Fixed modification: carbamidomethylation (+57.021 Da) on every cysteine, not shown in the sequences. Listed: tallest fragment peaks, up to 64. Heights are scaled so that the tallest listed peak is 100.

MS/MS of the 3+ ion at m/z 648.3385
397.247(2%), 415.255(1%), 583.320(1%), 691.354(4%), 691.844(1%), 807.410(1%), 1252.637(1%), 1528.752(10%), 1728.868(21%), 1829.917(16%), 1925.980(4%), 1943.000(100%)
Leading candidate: ITK(lac)FENAFLSHVISQH
Match confidence: 0.40
Peak annotations:
397.25  b3-H2O
415.26  b3
583.32  y5
807.41  y7
1252.64  y11
1528.75  y13
1728.87  y14
1829.92  y15
1943.00  p

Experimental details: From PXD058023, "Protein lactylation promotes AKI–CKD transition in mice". The sample material stems from Mus musculus. Experimental condition: material: kidney. Digestion enzyme: trypsin. What were the spectra measured on? timsTOF Pro. Multiply charged fragments may be listed at their singly charged m/z, since the data were charge-deconvoluted.